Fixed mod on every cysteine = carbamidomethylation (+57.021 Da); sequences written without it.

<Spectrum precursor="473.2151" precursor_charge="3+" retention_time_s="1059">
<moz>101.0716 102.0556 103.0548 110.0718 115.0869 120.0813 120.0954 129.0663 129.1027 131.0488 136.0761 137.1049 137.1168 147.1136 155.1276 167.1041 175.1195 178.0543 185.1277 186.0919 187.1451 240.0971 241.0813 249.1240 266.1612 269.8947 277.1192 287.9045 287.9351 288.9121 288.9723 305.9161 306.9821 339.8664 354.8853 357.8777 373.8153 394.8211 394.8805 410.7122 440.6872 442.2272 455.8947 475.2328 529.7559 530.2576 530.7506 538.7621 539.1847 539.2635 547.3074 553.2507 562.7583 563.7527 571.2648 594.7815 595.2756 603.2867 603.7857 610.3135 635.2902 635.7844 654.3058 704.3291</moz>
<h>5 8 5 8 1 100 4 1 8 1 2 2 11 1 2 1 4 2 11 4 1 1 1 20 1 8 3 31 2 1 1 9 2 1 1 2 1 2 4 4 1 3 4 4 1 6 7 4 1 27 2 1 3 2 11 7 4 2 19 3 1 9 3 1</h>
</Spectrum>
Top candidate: FEQER(+10.01)M(+15.99)EQER(+10.01)
Conf.: 25%
Other candidates: another sequence or form (prob. 75%)
Peak annotations: imm. Q = 101.07, imm. E = 102.06, imm. F = 120.08, y1 = 185.13, a2 = 249.12, b2 = 277.12, y3 = 442.23, y4 = 571.26, y9-CH4SO++ = 603.79, y9++ = 635.78, y5-CH4SO = 654.31

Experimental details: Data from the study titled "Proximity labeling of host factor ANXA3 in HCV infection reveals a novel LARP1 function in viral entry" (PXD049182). The study looks for host proteins near annexin A3 (ANXA3) in hepatitis C virus-infected hepatoma cells, using BioID2 proximity labeling with SILAC quantification. ANXA3-BioID2 or BioID2-only cells, HCV-infected or uninfected, were biotin-labeled. Experimental condition: organism: Homo sapiens; hepatitis C virus; strain: Huh7.5; material: cell lysate streptavidin pull-down; extract: biotinylated proteins, streptavidin enrichment, in-gel trypsin digest. Enzyme used for proteolysis: trypsin. MS2 spectra: HCD, acquired on Q Exactive.